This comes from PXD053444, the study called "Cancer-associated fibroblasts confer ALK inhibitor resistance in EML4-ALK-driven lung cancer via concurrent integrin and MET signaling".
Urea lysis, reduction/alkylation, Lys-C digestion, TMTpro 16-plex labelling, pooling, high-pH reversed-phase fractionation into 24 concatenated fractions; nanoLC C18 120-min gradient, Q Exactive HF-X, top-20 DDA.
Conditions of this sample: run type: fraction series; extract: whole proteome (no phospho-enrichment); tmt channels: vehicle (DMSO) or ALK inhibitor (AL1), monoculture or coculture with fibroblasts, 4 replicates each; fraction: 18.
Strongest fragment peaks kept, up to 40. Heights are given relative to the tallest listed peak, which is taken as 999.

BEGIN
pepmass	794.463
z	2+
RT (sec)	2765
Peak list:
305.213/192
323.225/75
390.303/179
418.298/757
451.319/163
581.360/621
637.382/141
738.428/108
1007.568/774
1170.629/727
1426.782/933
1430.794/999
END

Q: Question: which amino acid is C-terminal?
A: Lysine, written K.

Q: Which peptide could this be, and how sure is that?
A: (+304.21)-IYPTATGEK(+304.21)
Assignment confidence: 99%

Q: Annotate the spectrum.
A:
305.213	cleaved tag
390.303	a1
418.298	b1
451.319	y1
581.360	b2
637.382	y3
738.428	y4
1007.568	y7
1170.629	y8

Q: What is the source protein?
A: Tyrosine-protein phosphatase non-receptor type 12 (PTPN12, Q05209), residues 47 to 55.

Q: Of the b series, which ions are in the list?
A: b1 and b2.